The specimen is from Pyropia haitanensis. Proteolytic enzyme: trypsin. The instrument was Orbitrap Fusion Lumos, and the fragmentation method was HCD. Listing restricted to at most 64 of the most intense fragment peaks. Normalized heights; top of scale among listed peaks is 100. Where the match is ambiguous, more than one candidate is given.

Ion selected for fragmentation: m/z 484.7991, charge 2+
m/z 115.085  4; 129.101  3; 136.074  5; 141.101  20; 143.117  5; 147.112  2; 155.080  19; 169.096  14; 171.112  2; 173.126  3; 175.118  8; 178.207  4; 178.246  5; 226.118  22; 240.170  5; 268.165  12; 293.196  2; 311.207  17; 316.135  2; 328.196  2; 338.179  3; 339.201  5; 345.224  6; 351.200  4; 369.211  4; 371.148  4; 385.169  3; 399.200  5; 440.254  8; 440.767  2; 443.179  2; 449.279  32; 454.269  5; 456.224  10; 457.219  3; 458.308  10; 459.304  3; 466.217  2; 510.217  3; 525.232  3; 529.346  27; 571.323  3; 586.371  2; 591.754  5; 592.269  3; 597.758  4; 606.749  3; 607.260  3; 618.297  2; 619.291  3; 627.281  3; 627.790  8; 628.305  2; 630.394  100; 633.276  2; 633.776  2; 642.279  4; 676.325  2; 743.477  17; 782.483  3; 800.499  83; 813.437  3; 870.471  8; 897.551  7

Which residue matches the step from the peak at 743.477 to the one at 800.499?
The residue mass of glycine (G) is 57.021, which matches the gap of 57.022.

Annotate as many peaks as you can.
y1 +R = 175.118; y3 +AV = 345.224; y4 +I = 458.308; y5 +A = 529.346; y6 +T = 630.394; y7 +I = 743.477; y8 +G = 800.499; y9 +P = 897.551; y9++ = 449.279; b2 +AP = 169.096; b3 +G = 226.118; b4 +I = 339.201; b5 +T = 440.254; y3-NH3 = 328.196; y8-H2O = 782.483; y9-NH3++ = 440.767; a2 = 141.101; a4 = 311.207; internal-GI-CO = 143.117; internal-PG = 155.080; internal-GI = 171.112; internal-PGI = 268.165; internal-PGIT = 369.211

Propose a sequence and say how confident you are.
1. APGITAIAVR: 0.99

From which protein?
Uncharacterized protein (I4F81_009019, A0ACC3C939, Pyropia yezoensis), residues 34 to 43.

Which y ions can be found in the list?
y1, y3, y4, y5, y6, y7, y8 and y9.

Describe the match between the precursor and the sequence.
The error is +2.3 ppm, given a calculated m/z of 484.7980.

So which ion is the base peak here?
Ion y6 is the peak at m/z 630.394: the last 6 residues (TAIAVR), charge 1+.